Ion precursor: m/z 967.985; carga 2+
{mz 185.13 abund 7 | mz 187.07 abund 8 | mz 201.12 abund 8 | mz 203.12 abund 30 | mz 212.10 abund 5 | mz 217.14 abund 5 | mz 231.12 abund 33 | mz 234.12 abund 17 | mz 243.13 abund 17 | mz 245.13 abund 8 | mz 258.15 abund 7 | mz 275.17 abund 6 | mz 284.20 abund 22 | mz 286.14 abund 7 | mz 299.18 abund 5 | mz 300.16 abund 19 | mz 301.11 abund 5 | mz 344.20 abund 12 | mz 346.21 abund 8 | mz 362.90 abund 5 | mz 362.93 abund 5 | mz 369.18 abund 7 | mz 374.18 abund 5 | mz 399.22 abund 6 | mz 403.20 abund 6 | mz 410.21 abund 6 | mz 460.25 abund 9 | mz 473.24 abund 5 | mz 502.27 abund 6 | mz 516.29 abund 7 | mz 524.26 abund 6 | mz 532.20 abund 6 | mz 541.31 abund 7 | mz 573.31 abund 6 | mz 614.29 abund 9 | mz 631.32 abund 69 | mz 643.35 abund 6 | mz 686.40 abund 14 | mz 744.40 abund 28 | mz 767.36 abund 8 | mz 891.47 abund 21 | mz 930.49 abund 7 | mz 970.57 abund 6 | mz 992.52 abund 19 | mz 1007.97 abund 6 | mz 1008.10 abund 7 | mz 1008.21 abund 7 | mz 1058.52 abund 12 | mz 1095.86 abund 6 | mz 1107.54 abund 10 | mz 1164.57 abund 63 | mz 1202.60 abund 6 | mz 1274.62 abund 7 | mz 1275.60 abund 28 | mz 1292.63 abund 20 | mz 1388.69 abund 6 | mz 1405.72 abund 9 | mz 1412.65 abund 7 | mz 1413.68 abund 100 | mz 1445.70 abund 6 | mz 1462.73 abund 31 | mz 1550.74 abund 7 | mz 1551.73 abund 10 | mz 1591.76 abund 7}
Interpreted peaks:
275.17  y2
346.21  y3
460.25  y4
631.32  y6
744.40  y7
891.47  y8
992.52  y9
1107.54  y10
1164.57  y11
1292.63  y12
1405.72  y13
1462.73  y14
1591.76  y15
231.12  b2
344.20  b3
473.24  b4
643.35  b6
258.15  y2-NH3
614.29  y6-NH3
1274.62  y12-H2O
1275.60  y12-NH3
1388.69  y13-NH3
1445.70  y14-NH3
203.12  a2
187.07  internal EG
217.14  internal ML-CO
243.13  internal LE
245.13  internal ML
300.16  internal LEG
301.11  internal QGD
374.18  internal MLE
Shortlist:
- VMLEGLQGDTFIGNNAQK	confident
Molecular formula: C83H135N23O28S | Monoisotopic mass: 1933.9568 Da | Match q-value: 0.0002 | Protein: Centractin (ARP1, P38696) | Measured neutral mass: 1933.955 Da | Stretches of unproven order: V1-M2, G13-N14, Q17-K18

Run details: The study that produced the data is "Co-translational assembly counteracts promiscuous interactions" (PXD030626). Biological source: Saccharomyces cerevisiae. Recorded for this sample: material: affinity pull-down eluate. The peptides result from digestion with trypsin. The instrument was Orbitrap Fusion Lumos. Fragment peaks have been charge-reduced to 1+ wherever their charge could be determined.